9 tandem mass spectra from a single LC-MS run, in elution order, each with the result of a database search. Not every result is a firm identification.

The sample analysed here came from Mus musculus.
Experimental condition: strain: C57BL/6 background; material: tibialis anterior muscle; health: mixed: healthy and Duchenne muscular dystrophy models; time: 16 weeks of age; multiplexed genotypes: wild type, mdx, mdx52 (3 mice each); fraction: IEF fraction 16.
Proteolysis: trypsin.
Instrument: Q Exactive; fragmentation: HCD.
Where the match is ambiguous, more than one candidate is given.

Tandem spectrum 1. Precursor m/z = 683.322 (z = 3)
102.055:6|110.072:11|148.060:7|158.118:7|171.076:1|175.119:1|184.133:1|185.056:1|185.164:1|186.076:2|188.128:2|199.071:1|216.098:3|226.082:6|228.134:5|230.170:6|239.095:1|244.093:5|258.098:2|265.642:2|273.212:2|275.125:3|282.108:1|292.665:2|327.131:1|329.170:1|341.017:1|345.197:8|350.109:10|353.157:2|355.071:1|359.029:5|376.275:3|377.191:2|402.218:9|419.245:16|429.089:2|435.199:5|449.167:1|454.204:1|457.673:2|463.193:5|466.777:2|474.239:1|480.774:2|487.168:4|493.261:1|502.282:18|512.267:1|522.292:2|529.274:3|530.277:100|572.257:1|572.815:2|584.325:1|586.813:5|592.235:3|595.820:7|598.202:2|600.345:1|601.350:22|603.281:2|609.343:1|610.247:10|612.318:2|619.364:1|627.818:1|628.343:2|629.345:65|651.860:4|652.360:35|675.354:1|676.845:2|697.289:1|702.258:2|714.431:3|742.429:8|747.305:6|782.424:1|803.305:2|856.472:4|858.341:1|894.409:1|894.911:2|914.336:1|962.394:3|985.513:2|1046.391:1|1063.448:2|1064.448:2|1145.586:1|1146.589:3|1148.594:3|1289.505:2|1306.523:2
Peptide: [+229.1629]-DGQVINETSQHHD[-18.0106]DLE
Est. probability: 0.45
Could also be: [+229.1629]-DGQVINETSQHHDD[-18.0106]LE 0.45
Same sequence; the site is what is uncertain.
Peak labels (best match):
imm(E) 102.055
imm(H) 110.072
y1 148.060
internal-SQ 216.098
internal-NE-H2O 226.082
internal-QV 228.134
cleaved tag 230.170
internal-NE 244.093
internal-HH 275.125
b1 345.197
internal-HD[-18.0106]D 350.109
internal-SQH 353.157
b2 402.218
internal-TSQH 454.204
internal-HD[-18.0106]DL 463.193
internal-HHD[-18.0106]D 487.168
a3 502.282
b3-H2O 512.267
b3 530.277
y5-H2O 592.235
a4 601.350
y5 610.247
b4-NH3 612.318
b4 629.345
a5 714.431
b5 742.429
y6 747.305
b6 856.472
y7-NH3 858.341
b14 2+ 894.409
b14 2+ 13C 894.911
y8 962.394
b7 985.513
y9 1063.448
y9 13C 1064.448
y11-NH3 1289.505
y11 1306.523

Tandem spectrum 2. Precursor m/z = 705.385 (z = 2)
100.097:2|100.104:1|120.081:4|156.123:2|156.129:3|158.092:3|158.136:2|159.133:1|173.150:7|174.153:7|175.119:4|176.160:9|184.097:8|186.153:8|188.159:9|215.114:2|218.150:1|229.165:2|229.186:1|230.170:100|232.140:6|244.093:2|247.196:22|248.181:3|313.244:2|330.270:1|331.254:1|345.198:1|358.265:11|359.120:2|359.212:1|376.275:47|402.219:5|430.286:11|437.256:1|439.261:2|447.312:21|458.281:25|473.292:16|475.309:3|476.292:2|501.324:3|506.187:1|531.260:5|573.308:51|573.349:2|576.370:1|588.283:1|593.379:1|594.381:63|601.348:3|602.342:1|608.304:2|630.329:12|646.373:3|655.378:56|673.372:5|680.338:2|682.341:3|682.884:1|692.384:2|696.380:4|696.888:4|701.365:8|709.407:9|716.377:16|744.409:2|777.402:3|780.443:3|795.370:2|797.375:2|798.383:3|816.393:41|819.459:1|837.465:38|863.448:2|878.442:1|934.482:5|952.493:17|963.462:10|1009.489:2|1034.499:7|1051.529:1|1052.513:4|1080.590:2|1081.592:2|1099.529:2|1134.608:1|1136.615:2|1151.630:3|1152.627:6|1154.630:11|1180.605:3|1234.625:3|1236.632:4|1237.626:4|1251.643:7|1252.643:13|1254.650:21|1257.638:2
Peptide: [+229.1629]-K[+100.0160]DGADFAK[+229.1629]
Est. probability: 0.90
Peak labels:
imm(F) 120.081
cleaved tag 230.170
internal-DGA 244.093
y1-H2O 358.265
internal-DGAD 359.120
y1 376.275
a1 430.286
y2 447.312
b1 458.281
b2 573.308
y3-H2O 576.370
y3 594.381
b3 630.329
a4 673.372
y4-NH3 692.384
precursor-H2O 2+ 696.380
precursor-H2O 2+ 13C 696.888
b4 701.365
y4 709.407
y5 780.443
b5-H2O 798.383
b5 816.393
y6-H2O 819.459
y6 837.465
y7-H2O 934.482
y7 952.493
b6 963.462
b7 1034.499

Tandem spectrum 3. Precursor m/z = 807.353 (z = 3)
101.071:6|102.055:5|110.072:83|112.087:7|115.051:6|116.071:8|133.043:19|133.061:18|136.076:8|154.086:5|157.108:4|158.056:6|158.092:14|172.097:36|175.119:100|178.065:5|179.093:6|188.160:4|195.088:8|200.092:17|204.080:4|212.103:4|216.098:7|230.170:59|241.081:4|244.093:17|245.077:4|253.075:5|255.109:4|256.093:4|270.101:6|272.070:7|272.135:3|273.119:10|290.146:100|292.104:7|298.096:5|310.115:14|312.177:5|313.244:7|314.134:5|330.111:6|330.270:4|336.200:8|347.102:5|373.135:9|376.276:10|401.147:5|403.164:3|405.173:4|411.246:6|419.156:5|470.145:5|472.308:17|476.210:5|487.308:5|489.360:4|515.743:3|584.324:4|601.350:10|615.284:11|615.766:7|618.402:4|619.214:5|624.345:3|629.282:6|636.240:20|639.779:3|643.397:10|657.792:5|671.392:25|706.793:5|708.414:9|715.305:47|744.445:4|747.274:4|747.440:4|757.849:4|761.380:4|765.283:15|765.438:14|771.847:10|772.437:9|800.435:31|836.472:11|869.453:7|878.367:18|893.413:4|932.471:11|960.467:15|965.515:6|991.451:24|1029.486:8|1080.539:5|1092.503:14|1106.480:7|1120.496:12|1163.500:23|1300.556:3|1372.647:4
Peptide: [+229.1629]-VNK[+100.0160]EC[+57.0215]C[+57.0215]HGDLLEC[+57.0215]ADDR
Est. probability: 0.90
Peak labels:
imm(E) 102.055
imm(H) 110.072
imm(R-NH3) 112.087
imm(C(cam)) 133.043
y1-H2O 157.108
y1-NH3 158.092
y1 175.119
internal-HG 195.088
cleaved tag 230.170
internal-C[+57.0215]H-CO 270.101
y2-H2O 272.135
y2-NH3 273.119
y2 290.146
internal-C[+57.0215]H 298.096
internal-HGD 310.115
b3 2+ 336.200
internal-C[+57.0215]AD 347.102
internal-LEC[+57.0215] 403.164
y3 405.173
internal-C[+57.0215]HGD 470.145
y4 476.210
y5-NH3 619.214
b7 2+ 629.282
y5 636.240
a3 643.397
b8 2+ 657.792
b3 671.392
b9-NH3 2+ 706.793
b9 2+ 715.305
y6-H2O 747.274
y6 765.283
b10 2+ 771.847
a4 772.437
b4 800.435
y7 878.367
a5 932.471
b5 960.467
y8 991.451
a6 1092.503
y9 1106.480
b6 1120.496
y10 1163.500
y11 1300.556

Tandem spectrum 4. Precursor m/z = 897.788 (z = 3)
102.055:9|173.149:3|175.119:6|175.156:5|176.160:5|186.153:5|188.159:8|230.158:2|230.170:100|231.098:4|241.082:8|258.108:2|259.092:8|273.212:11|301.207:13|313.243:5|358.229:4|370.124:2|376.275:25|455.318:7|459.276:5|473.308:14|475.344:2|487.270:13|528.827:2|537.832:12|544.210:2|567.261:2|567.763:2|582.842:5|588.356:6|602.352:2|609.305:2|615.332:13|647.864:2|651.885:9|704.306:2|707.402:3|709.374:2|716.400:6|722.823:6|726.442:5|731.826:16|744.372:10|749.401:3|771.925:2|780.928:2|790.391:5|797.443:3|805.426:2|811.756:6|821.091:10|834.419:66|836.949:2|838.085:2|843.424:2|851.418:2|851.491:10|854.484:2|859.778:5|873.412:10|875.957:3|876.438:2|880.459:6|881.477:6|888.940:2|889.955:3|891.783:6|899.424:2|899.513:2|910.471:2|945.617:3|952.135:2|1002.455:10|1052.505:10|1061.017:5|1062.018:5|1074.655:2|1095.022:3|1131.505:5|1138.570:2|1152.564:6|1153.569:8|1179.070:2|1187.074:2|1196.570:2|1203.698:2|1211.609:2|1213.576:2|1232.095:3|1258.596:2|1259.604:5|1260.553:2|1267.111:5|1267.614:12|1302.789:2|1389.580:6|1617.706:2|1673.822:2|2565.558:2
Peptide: [+229.1629]-AGEQEEEEEEVEEK[+229.1629]K[+229.1629]PD
Est. probability: 0.99
Peak labels:
imm(E) 102.055
cleaved tag 230.170
y2 231.098
a1 273.212
b1 301.207
b2 358.229
a3 459.276
y4 2+ 473.308
b3 487.270
y5-H2O 2+ 528.827
y5 2+ 537.832
y3 588.356
y6 2+ 602.352
b4 615.332
y7 2+ 651.885
y8-H2O 2+ 707.402
y8 2+ 716.400
b5 744.372
y9-H2O 2+ 771.925
y9 2+ 780.928
y10-NH3 2+ 836.949
b6 873.412
precursor-H2O 3+ 891.783
y4 945.617
b7 1002.455
b14 2+ 1052.505
y5 1074.655
b8 1131.505
y16-H2O 2+ 1187.074
y6 1203.698
b9 1260.553
y7 1302.789
b10 1389.580
b12 1617.706

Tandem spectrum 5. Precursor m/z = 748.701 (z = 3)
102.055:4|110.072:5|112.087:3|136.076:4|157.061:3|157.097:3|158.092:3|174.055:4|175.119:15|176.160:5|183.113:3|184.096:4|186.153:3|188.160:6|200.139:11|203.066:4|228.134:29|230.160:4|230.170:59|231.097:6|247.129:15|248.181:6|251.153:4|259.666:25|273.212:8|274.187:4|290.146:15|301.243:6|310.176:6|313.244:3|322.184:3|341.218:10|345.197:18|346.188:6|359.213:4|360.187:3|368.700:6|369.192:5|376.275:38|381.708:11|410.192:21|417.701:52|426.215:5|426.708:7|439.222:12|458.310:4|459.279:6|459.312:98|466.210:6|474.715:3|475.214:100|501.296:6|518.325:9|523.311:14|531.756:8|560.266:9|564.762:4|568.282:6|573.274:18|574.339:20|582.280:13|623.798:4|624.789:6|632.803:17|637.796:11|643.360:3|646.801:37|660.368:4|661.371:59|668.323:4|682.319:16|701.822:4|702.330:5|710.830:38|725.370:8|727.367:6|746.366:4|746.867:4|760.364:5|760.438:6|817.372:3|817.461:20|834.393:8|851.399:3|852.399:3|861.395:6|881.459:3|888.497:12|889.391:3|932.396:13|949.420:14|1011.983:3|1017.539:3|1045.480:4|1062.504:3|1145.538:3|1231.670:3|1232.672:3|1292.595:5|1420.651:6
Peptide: [+229.1629]-DRW[+31.9898]DDLTEAGVSDM[+15.9949]K[+229.1629]
Est. probability: 0.90
Peak labels:
imm(E) 102.055
imm(R-NH3) 112.087
internal-GV 157.097
internal-SD 203.066
internal-AGV 228.134
cleaved tag 230.170
internal-TE 231.097
b2 2+ 251.153
b1 345.197
b3 2+ 360.187
y1 376.275
b4 2+ 417.701
y2-CH4SO 459.312
b5-H2O 2+ 466.210
b5 2+ 475.214
b2 501.296
y2 523.311
b6 2+ 531.756
b7-H2O 2+ 573.274
y3-CH4SO 574.339
b7 2+ 582.280
b8-H2O 2+ 637.796
b8 2+ 646.801
y4-CH4SO 661.371
b9 2+ 682.319
b10-H2O 2+ 701.822
b10-H2O 2+ 13C 702.330
b10 2+ 710.830
y4 725.370
precursor-CH4SO 3+ 727.367
b11 2+ 760.364
y5-CH4SO 760.438
b4-NH3 817.372
y6-CH4SO 817.461
b4 834.393
b13 2+ 861.395
y6 881.459
y7-CH4SO 888.497
b5-NH3 932.396
b5 949.420
y8-CH4SO 1017.539
b6-NH3 1045.480
b6 1062.504
b7-H2O 1145.538
y10-CH4SO 1231.670
y10-CH4SO 13C 1232.672
b8 1292.595
b10 1420.651

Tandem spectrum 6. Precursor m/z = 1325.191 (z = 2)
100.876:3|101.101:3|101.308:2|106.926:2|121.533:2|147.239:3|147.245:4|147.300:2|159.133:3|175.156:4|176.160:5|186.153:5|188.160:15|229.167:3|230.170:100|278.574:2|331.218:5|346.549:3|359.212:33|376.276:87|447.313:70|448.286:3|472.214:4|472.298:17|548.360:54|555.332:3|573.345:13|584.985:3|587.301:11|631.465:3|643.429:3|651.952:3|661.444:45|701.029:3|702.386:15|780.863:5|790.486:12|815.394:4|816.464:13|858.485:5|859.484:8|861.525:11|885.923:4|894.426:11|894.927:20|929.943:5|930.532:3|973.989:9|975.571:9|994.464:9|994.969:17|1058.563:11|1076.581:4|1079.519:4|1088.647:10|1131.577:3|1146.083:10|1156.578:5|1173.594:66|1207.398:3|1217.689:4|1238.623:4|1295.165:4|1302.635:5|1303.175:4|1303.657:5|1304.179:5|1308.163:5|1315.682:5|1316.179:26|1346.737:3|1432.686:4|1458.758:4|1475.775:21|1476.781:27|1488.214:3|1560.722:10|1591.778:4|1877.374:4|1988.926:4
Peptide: [+229.1629]-ELTERAEDEEEINAELTAK[+229.1629] picked at isotope +1
Est. probability: 0.99
Peak labels:
cleaved tag 230.170
a1 331.218
b1 359.212
y1 376.276
y2 447.313
internal-RAED 472.214
b2 472.298
y3 548.360
b3-H2O 555.332
b3 573.345
y4-H2O 643.429
y4 661.444
b4 702.386
b11 2+ 780.863
y5 790.486
b5 858.485
b5 13C 859.484
y6 861.525
b13-NH3 2+ 885.923
b13 2+ 894.426
b13 2+ 13C 894.927
b14 2+ 929.943
y15 2+ 973.989
y7 975.571
b15 2+ 994.464
b15 2+ 13C 994.969
b7 1058.563
y8 1088.647
b8-NH3 1156.578
b8 1173.594
y9 1217.689
b9 1302.635
precursor-H2O 2+ 1315.682
precursor-NH3 2+ 1316.179
y10 1346.737
y11-NH3 1458.758
y11 1475.775
y11 13C 1476.781
b11 1560.722

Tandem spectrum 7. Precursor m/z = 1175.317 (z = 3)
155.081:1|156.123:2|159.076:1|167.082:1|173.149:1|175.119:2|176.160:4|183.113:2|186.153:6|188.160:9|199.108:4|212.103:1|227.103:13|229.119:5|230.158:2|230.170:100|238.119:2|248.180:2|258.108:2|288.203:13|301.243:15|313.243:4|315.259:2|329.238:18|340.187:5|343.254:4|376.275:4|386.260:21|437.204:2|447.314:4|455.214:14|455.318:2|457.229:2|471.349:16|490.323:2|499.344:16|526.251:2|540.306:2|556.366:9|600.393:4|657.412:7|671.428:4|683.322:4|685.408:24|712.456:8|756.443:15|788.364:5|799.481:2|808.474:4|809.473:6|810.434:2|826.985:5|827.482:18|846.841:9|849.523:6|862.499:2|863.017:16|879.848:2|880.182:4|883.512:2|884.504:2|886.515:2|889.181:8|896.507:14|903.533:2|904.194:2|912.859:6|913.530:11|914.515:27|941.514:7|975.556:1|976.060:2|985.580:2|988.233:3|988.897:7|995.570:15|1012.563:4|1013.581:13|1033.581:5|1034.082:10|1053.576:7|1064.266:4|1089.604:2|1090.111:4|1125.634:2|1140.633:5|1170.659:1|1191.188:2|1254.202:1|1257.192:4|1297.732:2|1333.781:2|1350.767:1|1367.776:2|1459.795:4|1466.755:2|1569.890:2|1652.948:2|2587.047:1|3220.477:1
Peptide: [+229.1629]-VGLGEAASVPGTVK[+229.1629]PEDK[+229.1629]LEAPELDLDS
Est. probability: 0.99
Peak labels:
cleaved tag 230.170
internal-GEA 258.108
a1 301.243
b1 329.238
internal-PEL 340.187
b2 386.260
internal-PELD 455.214
internal-LDLD 457.229
a3 471.349
b3 499.344
b4 556.366
internal-K[+229.1629]LE 600.393
a5 657.412
internal-K[+229.1629]LEA 671.428
internal-PELDLD 683.322
b5 685.408
internal-PGTVK[+229.1629] 712.456
b6 756.443
y7 788.364
b7-H2O 809.473
b7 827.482
b14 2+ 863.017
a8 886.515
b8-H2O 896.507
b8 914.515
internal-PEDK[+229.1629]LE 941.514
b16 2+ 976.060
b9-H2O 995.570
b9 1013.581
b17 2+ 1033.581
b17 2+ 13C 1034.082
b13 1367.776

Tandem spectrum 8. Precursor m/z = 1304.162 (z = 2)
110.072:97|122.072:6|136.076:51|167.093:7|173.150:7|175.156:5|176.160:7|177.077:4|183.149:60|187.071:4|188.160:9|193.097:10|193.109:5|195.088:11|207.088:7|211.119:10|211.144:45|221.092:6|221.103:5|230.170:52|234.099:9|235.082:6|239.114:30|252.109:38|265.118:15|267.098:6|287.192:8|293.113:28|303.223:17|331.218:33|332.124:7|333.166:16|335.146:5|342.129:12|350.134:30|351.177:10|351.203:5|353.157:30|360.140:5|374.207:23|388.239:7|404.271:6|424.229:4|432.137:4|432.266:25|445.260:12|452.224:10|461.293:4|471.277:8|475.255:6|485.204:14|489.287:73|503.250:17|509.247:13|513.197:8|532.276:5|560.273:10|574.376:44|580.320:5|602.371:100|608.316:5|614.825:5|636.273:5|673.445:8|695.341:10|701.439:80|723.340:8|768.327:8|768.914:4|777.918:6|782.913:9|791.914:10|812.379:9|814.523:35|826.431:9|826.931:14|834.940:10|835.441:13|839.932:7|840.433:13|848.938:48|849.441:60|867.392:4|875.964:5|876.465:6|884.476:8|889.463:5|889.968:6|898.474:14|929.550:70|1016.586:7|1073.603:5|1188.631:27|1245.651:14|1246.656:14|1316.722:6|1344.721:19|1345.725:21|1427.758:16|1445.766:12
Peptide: [+229.1629]-TTGIVLDSGDGVTHNVPIYEGYA
Est. probability: 0.99
Peak labels:
imm(H) 110.072
imm(Y) 136.076
internal-PI-CO 183.149
internal-EG 187.071
internal-GY-CO 193.097
internal-TH-CO 211.119
internal-PI 211.144
internal-GY 221.092
internal-TH-H2O 221.103
cleaved tag 230.170
internal-TH 239.114
internal-HN 252.109
internal-YE-CO 265.118
internal-YE 293.113
a1 303.223
b1 331.218
internal-YEG-H2O 332.124
internal-THN-H2O 335.146
internal-YEG 350.134
internal-HNV 351.177
internal-THN 353.157
internal-PIY 374.207
a2 404.271
b2 432.266
internal-VTHN 452.224
a3 461.293
b3-H2O 471.277
b3 489.287
internal-PIYE 503.250
internal-YEGY 513.197
internal-PIYEG 560.273
a4 574.376
b4 602.371
a5 673.445
b5 701.439
b14-H2O 2+ 782.913
b14 2+ 791.914
y7 812.379
b6 814.523
b15-H2O 2+ 839.932
b15-NH3 2+ 840.433
b15 2+ 848.938
b15 2+ 13C 849.441
b16-H2O 2+ 889.463
b16-NH3 2+ 889.968
b16 2+ 898.474
b7 929.550
b8 1016.586
b9 1073.603
b10 1188.631
b11 1245.651
b11 13C 1246.656
a12 1316.722
b12 1344.721
b12 13C 1345.725
b13-H2O 1427.758
b13 1445.766

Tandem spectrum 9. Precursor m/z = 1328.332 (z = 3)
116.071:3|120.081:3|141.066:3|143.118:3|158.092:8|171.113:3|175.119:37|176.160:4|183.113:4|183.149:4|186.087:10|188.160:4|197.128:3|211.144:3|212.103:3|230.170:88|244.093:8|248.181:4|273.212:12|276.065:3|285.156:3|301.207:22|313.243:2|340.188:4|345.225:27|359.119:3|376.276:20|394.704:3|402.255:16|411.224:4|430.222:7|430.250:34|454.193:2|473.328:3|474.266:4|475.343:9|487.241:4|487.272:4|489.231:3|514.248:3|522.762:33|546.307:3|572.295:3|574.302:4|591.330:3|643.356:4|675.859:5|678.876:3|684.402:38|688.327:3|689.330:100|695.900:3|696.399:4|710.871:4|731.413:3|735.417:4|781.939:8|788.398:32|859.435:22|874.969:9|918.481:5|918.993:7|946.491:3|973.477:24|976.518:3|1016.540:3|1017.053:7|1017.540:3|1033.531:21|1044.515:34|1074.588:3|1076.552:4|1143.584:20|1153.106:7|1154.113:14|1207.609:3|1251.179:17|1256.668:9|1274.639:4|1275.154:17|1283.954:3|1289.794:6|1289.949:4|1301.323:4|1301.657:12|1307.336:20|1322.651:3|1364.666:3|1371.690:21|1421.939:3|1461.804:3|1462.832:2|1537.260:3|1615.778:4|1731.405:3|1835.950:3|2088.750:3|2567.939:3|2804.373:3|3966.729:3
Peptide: no reliable match